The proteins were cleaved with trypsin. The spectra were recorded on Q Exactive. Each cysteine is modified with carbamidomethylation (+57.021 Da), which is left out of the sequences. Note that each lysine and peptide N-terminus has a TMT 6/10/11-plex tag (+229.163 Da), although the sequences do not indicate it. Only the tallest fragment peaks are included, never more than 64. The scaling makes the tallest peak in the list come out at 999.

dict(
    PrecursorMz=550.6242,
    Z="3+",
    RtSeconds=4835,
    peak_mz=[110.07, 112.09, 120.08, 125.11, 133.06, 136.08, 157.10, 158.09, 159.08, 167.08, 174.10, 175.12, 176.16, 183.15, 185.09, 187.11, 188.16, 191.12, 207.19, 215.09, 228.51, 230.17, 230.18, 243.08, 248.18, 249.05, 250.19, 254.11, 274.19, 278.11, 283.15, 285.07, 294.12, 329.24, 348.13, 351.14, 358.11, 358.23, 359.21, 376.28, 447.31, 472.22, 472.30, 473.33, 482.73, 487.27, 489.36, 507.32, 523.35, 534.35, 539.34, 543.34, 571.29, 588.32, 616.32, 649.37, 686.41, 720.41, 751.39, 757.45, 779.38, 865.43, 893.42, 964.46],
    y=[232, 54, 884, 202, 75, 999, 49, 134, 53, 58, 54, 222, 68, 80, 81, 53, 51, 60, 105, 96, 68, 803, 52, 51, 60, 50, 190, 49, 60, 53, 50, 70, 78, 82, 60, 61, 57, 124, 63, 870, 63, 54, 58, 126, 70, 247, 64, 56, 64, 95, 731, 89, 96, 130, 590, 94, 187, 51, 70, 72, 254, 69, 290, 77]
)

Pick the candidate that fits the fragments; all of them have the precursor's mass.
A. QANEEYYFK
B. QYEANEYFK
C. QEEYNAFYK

C, QEEYNAFYK.

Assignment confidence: confident, 99%
Ions assigned:
376.28  y(1) +K
539.34  y(2) +Y
686.41  y(3) +F
757.45  y(4) +A
358.23  b(1) +Q
487.27  b(2) +E
616.32  b(3) +E
779.38  b(4) +Y
893.42  b(5) +N
964.46  b(6) +A
588.32  a(3)
751.39  a(4)
865.43  a(5)
278.11  internal-YN
120.08  Imm-F
136.08  Imm-Y
230.17  tag ion